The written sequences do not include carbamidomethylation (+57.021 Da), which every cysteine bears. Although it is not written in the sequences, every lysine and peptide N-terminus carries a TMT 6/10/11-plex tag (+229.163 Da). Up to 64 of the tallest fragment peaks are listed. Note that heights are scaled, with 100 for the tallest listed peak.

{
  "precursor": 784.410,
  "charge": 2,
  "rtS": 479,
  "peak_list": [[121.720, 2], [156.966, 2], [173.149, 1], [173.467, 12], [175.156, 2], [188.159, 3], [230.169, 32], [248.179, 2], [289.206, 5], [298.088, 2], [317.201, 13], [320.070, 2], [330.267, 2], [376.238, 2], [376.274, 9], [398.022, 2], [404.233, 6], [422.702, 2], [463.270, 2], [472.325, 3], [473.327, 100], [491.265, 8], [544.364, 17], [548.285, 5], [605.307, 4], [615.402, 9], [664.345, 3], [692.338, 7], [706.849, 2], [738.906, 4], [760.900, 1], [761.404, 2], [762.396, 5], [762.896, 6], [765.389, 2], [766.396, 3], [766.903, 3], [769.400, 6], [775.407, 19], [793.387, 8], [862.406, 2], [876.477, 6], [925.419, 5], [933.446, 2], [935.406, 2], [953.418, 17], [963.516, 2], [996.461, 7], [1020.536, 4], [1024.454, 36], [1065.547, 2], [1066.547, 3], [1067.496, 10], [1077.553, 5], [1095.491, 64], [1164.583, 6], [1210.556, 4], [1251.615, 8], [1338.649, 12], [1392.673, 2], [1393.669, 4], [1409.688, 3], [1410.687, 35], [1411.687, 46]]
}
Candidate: SSSGGSTCAAPK (confidence 99%)
Formula: C58[13C]8H112N16[15N]2O23S
Calculated mass: 1566.8078 Da
Share of listed intensity explained: 70%
Backbone bonds with an ion: 11 of 11
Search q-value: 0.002
Protein match: SH3b domain-containing protein (CTHT_0004310, G0RZV2)
Residues: 92-103
Species: Chaetomium thermophilum
Order not fixed by the main ion series: none
Labelled peaks: y1 = 376.274; y2 = 473.327; y3 = 544.364; y4 = 615.402; y6 = 876.477; y7 = 963.516; y8 = 1020.536; y9 = 1077.553; y10 = 1164.583; y11 = 1251.615; b1 = 317.201; b2 = 404.233; b3 = 491.265; b4 = 548.285; b5 = 605.307; b6 = 692.338; b7 = 793.387; b8 = 953.418; b9 = 1024.454; b10 = 1095.491; b8-H2O = 935.406; a1 = 289.206; a2 = 376.238; a3 = 463.270; a6 = 664.345; a7 = 765.389; a8 = 925.419; a9 = 996.461; a10 = 1067.496; p-H2O 2+ = 775.407; whole tag = 230.169

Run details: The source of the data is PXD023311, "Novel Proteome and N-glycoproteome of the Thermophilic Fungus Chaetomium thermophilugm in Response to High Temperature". The sample originates from Thermochaetoides thermophila. Recorded for this sample: strain: CGMCC 3.17990; material: mycelium; medium: CCM medium; time: 3 days growth; temperature: 30, 50 and 55 °C mixed in one TMT set; fraction: 5. Proteins were proteolysed with trypsin. Instrument: Q Exactive Plus, HCD.